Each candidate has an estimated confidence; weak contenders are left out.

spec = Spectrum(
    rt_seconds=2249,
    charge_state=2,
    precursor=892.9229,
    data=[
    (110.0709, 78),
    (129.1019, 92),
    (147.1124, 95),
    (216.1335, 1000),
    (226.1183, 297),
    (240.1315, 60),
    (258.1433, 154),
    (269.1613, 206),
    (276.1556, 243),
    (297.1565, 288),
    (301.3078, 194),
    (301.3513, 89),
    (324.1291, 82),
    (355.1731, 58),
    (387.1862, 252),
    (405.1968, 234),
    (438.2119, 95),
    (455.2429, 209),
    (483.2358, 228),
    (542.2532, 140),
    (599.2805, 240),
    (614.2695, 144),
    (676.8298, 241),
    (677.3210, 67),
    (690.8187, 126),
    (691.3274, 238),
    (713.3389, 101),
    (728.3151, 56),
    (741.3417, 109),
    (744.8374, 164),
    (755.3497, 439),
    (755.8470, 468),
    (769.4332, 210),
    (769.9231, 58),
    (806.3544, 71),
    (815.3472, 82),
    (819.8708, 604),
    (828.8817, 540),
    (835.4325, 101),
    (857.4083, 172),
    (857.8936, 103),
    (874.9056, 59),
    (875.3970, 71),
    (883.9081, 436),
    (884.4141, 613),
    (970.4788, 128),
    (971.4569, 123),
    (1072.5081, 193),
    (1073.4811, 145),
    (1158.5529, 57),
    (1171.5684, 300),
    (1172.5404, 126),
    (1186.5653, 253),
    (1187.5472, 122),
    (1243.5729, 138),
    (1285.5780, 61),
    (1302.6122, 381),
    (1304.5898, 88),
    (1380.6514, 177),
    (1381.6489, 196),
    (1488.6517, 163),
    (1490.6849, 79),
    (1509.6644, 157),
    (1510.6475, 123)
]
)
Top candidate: AGPAWMVTRSEGHEEK
ID confidence: secure, 99%
Other candidates: none
Modified residues: none; Molecular formula: C76H117N23O25S; Monoisotopic mass: 1783.8312 Da; Intensity explained: 71%; Cleavages seen: 15 of 15; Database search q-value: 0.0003; Protein match: Microtubule-associated protein 6 (Map6, Q7TSJ2); Position in protein: 285-300; Species: Mus musculus; Precursor neutral mass: 1783.831 Da; Order taken from the database: none
Fragment ions: {"110.07": "imm H", "129.10": "y1-H2O", "147.11": "y1", "226.12": "b3", "258.14": "y2-H2O", "269.16": "a4", "276.16": "y2", "297.16": "b4", "324.13": "EGH internal", "355.17": "PAW internal", "387.19": "y3-H2O", "405.20": "y3", "455.24": "a5", "483.24": "b5", "542.25": "y4", "599.28": "y5", "614.27": "b6", "690.82": "b13^2+", "713.34": "b7", "728.32": "y6", "744.84": "y12^2+", "755.35": "b14^2+", "755.85": "b14^2+ iso1", "815.35": "y7", "819.87": "b15^2+", "828.88": "y14^2+", "857.41": "y15^2+", "883.91": "precursor-H2O^2+", "884.41": "precursor-NH3^2+", "970.48": "b9", "971.46": "y8", "1072.51": "y9", "1171.57": "y10", "1186.57": "b11", "1243.57": "b12", "1285.58": "y11-NH3", "1302.61": "y11", "1380.65": "b13", "1381.65": "b13 iso1", "1509.66": "b14"}

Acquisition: The sample was sourced from Mus musculus. Digestion of the proteins employed trypsin. Instrument used: Q Exactive HF. Fragmentation used: HCD.